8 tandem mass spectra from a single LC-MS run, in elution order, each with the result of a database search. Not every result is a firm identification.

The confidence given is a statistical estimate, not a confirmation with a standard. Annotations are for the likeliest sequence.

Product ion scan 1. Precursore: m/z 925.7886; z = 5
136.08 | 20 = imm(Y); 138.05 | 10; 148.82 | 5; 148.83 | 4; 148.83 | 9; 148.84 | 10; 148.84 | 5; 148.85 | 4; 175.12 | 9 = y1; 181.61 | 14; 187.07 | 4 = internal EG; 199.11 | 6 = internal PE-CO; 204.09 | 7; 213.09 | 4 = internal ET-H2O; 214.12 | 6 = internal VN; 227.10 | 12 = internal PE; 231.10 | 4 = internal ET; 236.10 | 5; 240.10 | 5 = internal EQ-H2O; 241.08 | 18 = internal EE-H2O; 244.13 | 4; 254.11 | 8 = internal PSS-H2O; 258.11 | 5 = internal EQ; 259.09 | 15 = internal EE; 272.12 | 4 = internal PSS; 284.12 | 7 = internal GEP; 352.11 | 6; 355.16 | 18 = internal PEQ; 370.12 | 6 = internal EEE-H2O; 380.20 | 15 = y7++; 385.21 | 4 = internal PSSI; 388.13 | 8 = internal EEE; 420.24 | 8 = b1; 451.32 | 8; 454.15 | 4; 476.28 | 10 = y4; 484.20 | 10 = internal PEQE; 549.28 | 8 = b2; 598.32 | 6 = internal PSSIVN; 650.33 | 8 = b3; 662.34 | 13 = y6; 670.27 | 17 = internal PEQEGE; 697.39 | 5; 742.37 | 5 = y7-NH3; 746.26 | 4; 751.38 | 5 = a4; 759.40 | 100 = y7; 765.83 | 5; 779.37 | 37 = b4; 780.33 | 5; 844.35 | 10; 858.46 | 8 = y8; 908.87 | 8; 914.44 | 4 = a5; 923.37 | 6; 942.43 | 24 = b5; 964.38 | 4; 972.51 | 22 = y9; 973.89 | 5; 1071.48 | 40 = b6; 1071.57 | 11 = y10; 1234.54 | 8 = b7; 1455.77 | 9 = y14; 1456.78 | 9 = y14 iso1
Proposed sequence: [TMTpro]-DETEYEYS[Phospho]GS[Phospho]EEEEEEVPEQEGEPSSIVNVPGESTLR selected as M+2 (prob. 55%); or [TMTpro]-DETEYEYSGSEEEEEEVPEQEGEPS[Phospho]S[Phospho]IVNVPGESTLR selected as M+2 (prob. 5%); or [TMTpro]-DETEYEYS[Phospho]GSEEEEEEVPEQEGEPS[Phospho]SIVNVPGESTLR selected as M+2 (prob. 5%); or [TMTpro]-DETEYEYSGS[Phospho]EEEEEEVPEQEGEPS[Phospho]SIVNVPGESTLR selected as M+2 (prob. 5%)
Positional isomers that this scan does not fully resolve.

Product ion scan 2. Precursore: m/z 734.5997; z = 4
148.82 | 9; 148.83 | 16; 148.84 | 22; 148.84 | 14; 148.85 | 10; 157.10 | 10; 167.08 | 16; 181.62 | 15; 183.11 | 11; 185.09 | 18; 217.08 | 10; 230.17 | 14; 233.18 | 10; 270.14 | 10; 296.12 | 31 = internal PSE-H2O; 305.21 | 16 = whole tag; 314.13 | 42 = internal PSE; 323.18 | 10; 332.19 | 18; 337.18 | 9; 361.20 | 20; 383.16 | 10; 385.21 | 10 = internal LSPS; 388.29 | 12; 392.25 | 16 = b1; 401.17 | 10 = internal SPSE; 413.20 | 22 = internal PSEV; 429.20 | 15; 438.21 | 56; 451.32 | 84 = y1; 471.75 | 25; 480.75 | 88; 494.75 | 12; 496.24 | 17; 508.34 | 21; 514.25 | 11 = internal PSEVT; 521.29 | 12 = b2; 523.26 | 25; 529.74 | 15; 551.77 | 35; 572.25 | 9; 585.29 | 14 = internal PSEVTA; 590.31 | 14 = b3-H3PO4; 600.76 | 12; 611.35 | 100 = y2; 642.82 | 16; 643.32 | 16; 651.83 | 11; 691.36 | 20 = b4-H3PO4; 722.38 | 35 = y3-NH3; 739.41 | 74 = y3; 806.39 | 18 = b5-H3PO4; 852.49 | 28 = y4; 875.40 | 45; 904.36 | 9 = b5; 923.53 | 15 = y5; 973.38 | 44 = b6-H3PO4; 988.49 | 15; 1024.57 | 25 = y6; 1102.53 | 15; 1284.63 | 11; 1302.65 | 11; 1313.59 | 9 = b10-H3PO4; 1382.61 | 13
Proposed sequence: [TMTpro]-SES[Phospho]TDS[Phospho]LGGLSPSEVTAIQC[Carbamidomethyl]K[TMTpro] selected as M+1 (prob. 85%); or [TMTpro]-SEST[Phospho]DS[Phospho]LGGLSPSEVTAIQC[Carbamidomethyl]K[TMTpro] selected as M+1 (prob. 10%)
Positional isomers that this scan does not fully resolve.
Protein: Germinal-center associated nuclear protein (MCM3AP, O60318)
Position in protein: 420-440
Taxon: Homo sapiens
Order not fixed by the main ion series: S3-D5, S6-V15

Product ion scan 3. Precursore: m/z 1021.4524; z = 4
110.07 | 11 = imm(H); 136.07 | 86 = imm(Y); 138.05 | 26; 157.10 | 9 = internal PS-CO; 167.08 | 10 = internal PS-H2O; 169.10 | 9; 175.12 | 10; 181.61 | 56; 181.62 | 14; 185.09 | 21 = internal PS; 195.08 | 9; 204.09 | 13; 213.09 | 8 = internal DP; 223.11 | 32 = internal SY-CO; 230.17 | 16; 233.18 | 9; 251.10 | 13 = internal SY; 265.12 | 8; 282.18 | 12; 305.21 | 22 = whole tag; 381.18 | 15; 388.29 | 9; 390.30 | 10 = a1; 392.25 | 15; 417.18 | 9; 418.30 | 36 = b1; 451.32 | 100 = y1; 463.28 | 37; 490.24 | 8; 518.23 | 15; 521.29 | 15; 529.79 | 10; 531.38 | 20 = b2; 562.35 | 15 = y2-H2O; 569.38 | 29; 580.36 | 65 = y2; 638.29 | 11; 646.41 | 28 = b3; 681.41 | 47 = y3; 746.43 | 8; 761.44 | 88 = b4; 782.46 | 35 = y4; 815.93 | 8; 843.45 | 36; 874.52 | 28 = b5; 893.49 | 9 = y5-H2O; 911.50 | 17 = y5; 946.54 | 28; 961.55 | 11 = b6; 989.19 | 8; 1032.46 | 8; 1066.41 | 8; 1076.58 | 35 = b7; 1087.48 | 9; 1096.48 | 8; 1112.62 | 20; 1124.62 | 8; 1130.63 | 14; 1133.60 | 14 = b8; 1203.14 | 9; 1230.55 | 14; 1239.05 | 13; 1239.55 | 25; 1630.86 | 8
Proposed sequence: [TMTpro]-LLDDISN[Deamidated]GY[Phospho]DDSEDGGHTLGDPSYSYETTEK[TMTpro] (prob. 90%)
Protein: Microtubule-associated protein 1B (MAP1B, P46821)
Position in protein: 1983-2013
Taxon: Homo sapiens
Order not fixed by the main ion series: Y9-Y26

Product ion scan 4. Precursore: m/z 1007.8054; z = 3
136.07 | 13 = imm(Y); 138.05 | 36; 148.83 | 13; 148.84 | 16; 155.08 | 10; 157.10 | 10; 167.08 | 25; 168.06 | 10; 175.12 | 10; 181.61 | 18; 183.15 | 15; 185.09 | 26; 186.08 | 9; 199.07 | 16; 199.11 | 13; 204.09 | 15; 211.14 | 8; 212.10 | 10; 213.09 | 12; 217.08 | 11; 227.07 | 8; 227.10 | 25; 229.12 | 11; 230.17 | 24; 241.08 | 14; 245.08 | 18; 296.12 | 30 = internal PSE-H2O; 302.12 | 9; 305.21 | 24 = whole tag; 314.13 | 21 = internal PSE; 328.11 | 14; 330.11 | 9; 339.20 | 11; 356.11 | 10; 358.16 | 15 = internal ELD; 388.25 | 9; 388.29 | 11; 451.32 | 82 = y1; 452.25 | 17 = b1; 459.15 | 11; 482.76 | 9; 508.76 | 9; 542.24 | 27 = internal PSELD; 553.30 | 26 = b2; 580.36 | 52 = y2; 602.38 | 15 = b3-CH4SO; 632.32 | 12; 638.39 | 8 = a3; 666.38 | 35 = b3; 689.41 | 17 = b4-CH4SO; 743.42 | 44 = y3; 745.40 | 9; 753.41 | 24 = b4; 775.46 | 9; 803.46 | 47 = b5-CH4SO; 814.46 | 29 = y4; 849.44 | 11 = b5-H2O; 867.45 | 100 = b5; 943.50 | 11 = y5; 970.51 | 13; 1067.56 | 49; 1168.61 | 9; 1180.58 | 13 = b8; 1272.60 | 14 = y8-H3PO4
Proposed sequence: [TMTpro]-M[Oxidation]TLSNPSELDELMS[Phospho]EEAYEK[TMTpro] selected as M+1 (prob. 99%)
Protein: Glycine cleavage system H protein, mitochondrial (GCSH, P23434)
Position in protein: 147-166
Taxon: Homo sapiens
Order not fixed by the main ion series: P6-E8, L9-E15

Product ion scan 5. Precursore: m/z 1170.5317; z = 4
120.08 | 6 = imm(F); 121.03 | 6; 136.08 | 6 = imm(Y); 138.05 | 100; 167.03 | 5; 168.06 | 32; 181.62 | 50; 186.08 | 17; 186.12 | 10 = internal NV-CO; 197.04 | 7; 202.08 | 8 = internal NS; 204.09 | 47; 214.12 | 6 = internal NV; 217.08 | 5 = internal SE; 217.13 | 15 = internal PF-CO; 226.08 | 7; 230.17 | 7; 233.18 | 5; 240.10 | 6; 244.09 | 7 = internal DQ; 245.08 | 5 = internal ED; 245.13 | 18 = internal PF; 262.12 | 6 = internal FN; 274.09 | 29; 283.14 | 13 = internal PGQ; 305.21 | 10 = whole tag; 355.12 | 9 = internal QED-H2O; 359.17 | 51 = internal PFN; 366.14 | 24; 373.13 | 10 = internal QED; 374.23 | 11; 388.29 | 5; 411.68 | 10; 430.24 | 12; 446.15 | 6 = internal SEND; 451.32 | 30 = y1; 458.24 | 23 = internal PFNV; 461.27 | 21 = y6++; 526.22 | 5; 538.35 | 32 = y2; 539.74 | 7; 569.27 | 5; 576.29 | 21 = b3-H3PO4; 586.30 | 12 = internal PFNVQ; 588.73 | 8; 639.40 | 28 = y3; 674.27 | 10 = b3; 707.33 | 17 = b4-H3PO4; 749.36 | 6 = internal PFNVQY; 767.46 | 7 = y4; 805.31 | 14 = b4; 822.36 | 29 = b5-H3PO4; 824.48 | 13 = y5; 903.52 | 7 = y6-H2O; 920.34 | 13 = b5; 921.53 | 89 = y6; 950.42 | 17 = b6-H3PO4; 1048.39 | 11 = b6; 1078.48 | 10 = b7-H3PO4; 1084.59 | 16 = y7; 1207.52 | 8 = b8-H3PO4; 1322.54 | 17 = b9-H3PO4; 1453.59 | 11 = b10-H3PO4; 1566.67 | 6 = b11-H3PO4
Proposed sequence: [TMTpro]-S[Phospho]SDMDQQEDMISGVENSNVSENDIPFNVQYPGQTSK[TMTpro] selected as M+1 (prob. 50%); or [TMTpro]-SS[Phospho]DMDQQEDMISGVENSNVSENDIPFNVQYPGQTSK[TMTpro] selected as M+1 (prob. 25%)
Positional isomers that this scan does not fully resolve.

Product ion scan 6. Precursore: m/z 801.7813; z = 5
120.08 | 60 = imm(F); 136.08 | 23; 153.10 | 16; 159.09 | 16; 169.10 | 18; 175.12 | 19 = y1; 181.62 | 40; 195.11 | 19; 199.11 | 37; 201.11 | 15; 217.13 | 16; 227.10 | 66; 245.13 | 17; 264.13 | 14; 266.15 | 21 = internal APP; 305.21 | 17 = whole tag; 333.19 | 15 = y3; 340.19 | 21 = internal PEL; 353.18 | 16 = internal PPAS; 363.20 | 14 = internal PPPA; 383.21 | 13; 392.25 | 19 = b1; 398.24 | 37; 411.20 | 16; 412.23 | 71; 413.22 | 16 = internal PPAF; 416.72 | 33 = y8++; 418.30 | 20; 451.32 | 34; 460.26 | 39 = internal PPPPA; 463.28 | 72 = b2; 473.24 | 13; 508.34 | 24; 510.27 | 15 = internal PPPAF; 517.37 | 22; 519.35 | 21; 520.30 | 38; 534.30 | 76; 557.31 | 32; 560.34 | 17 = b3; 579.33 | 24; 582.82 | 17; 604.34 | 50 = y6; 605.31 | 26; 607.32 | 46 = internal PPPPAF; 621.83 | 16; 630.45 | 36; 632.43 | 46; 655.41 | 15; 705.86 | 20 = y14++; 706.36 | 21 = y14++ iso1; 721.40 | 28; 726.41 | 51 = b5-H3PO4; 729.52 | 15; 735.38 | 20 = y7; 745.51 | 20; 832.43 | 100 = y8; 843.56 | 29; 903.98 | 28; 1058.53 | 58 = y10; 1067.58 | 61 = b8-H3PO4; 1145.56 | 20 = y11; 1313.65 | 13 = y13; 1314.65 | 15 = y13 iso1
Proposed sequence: [TMTpro]-SAPPS[Phospho]PPFPPPPAFPELAAC[Carbamidomethyl]T[Phospho]PPASPEPMSALASR selected as M+1 (prob. 90%)
Protein: Palladin (PALLD, Q8WX93)
Position in protein: 684-718
Taxon: Homo sapiens
Order not fixed by the main ion series: P4-T21, P23-A24, P26-E27, S30-L32, A33-S34

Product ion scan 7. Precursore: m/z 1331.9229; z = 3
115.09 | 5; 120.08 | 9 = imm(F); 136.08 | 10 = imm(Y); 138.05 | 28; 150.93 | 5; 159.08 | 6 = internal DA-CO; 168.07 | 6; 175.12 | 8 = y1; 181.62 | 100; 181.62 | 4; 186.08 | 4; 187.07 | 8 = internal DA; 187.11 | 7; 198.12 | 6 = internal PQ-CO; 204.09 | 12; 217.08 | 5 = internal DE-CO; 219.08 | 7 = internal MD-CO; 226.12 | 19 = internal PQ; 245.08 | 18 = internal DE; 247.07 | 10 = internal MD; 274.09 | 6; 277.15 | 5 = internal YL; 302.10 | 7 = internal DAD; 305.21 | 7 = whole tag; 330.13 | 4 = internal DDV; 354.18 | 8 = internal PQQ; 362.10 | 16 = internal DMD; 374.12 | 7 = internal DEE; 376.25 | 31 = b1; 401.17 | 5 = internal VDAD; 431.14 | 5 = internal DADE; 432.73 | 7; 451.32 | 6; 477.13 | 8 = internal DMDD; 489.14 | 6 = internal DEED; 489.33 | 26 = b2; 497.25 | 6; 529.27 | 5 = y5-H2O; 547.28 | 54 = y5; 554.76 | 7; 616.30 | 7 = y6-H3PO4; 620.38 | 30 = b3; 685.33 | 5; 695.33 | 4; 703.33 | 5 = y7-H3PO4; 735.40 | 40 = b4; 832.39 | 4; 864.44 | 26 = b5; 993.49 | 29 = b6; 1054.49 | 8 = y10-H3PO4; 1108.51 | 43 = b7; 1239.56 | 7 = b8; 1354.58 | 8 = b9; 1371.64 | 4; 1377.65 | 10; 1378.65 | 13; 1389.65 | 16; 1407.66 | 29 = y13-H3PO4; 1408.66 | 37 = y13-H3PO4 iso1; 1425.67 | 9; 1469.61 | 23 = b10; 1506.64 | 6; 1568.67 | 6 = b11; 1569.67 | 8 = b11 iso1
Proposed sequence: [TMTpro]-ALMDEEDMDDVVDADEYLIPQQGFFSS[Phospho]PSTSR selected as M+2 (prob. 95%)
Protein: Epidermal growth factor receptor (EGFR, P00533)
Position in protein: 1000-1031
Taxon: Homo sapiens
Order not fixed by the main ion series: V12-S27, P28-S31

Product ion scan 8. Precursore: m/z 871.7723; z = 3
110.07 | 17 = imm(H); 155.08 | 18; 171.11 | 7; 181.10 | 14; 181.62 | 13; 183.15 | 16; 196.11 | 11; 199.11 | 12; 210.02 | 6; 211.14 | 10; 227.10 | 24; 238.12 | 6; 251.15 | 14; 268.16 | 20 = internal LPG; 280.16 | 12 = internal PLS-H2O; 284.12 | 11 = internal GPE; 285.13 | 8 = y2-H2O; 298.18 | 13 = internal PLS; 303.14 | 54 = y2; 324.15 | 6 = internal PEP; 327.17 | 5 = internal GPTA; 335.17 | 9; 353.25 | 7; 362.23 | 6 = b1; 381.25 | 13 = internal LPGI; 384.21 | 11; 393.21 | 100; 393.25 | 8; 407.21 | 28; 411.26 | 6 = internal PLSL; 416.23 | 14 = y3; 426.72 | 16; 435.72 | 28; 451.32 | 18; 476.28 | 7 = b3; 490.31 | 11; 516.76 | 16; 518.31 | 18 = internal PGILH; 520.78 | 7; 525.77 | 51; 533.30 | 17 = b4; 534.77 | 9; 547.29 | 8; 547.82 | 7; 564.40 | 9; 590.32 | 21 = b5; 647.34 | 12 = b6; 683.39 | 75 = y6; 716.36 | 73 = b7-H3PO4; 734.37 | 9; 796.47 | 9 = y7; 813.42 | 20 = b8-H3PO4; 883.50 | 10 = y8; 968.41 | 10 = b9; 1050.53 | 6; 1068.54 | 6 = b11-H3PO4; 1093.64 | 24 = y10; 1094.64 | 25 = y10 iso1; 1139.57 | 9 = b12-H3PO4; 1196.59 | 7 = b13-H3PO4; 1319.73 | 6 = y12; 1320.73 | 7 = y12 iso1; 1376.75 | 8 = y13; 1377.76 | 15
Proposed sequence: [TMTpro]-GGGGGGS[Phospho]PGPTAGPEPLSLPGILHF (prob. 99%)
Protein: Striatin-4 (STRN4, Q9NRL3)
Position in protein: 47-71
Taxon: Homo sapiens
Order not fixed by the main ion series: S7-G9, P10-A12, P14-E15, P16-L17, P20-I22, H24-F25

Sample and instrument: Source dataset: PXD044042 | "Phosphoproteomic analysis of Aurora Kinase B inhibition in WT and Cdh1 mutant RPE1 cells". Source species: Homo sapiens. Urea lysis, reduction/alkylation, LysC/trypsin digestion, TMT16 labelling, pooling, Fe-NTA phosphopeptide enrichment, StageTip desalting; hrMS2 on Orbitrap Eclipse (flow-through fractionated by basic reverse phase for RTS-SPS-MS3). Experimental condition: strain: RPE1; material: cells; tmt mix: wild type and Cdh1 mutant, barasertib and untreated. Cleavage enzyme: trypsin. The fragmentation method was HCD, and the measurements were made on Orbitrap Eclipse.